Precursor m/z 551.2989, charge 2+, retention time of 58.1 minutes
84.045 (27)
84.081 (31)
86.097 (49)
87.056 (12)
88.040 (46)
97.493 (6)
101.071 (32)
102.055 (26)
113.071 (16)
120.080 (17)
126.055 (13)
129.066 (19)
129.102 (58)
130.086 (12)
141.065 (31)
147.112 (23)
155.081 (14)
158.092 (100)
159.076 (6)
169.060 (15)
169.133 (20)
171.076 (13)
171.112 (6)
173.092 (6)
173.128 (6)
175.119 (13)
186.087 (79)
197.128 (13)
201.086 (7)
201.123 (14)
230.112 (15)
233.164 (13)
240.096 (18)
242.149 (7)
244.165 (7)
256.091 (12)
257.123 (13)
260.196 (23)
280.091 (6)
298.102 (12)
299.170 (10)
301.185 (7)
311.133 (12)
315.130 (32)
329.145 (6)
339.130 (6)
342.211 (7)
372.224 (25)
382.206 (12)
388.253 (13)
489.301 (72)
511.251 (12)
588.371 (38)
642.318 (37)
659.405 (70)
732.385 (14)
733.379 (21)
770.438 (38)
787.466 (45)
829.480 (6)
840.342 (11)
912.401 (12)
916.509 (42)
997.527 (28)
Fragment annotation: y1 = 147.112 | y2 = 260.196 | y3 = 388.253 | y4 = 489.301 | y5 = 588.371 | y6 = 659.405 | y7 = 787.466 | y8 = 916.509 | b2 = 186.087 | b3 = 315.130 | y1-H2O = 129.102 | y1-NH3 = 130.086 | y7-NH3 = 770.438 | b2-NH3 = 169.060 | b3-NH3 = 298.102 | a1 = 87.056 | a2 = 158.092 | internal AV = 171.112 | internal AE-CO = 173.092 | internal VT-CO = 173.128 | internal AE = 201.086 | internal VT = 201.123 | internal TQ = 230.112 | internal QL = 242.149 | internal QAV = 299.170 | internal AEQ-H2O = 311.133 | internal AEQ = 329.145 | immonium E-H2O = 84.045 | immonium K-NH3 = 84.081 | immonium L/I = 86.097 | immonium Q = 101.071 | immonium E = 102.055
Top hit: NAEQAVTQLK (very high, 99%)
Precursor error: +0.6 ppm; Matched intensity: 65%; Measured neutral mass: 1100.583 Da; Order not fixed by the main ion series: N1-A2

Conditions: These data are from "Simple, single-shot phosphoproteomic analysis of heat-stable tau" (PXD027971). Organisms in this study: Macaca mulatta and Rattus norvegicus. Recorded for this sample: material: dorsolateral prefrontal cortex; time: 19.5 years of age; age group: aged, low tau phosphorylation; extract: heat-stable fraction, total lysate (unenriched). For digestion, trypsin was used. Instrument used: Q Exactive.